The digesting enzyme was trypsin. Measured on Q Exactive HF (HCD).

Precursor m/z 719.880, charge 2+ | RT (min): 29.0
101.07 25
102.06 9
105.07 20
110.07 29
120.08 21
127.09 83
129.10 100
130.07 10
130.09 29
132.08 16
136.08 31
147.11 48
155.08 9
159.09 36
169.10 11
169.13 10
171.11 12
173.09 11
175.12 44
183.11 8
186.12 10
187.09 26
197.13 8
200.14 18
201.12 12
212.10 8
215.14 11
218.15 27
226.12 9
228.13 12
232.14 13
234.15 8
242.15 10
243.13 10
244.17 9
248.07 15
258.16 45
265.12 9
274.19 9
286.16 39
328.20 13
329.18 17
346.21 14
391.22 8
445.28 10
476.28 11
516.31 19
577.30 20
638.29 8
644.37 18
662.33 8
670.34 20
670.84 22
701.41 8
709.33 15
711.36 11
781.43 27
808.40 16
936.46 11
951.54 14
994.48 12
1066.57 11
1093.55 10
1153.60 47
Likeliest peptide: VWSDGLHQAVQAK 0.99
Molecular formula: C64H99N19O19 | Intensity explained: 59% | Bond coverage: 11 of 12 | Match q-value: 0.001 | Measured neutral mass: 1437.745 Da | Residues whose order the peaks leave open: G5-L6
Peak annotations:
129.10	y(1)-H2O
147.11	y(1)
1153.60	y(11)
258.16	a(2)
286.16	b(2)
159.09	imm W
110.07	imm H
130.09	y(1)-NH3
781.43	y(7)
218.15	y(2)
101.07	imm Q
670.84	y(12)++ iso1
577.30	y(11)++
670.34	y(12)++
516.31	y(5)
644.37	y(6)
200.14	y(2)-H2O
329.18	y(3)-NH3
346.21	y(3)
951.54	y(9)
328.20	y(3)-H2O
228.13	int(VQ)
201.12	y(2)-NH3
171.11	int(GL)
994.48	b(9)
476.28	y(9)++
1066.57	y(10)
711.36	p-NH3++
445.28	y(4)
1093.55	b(10)
391.22	y(7)++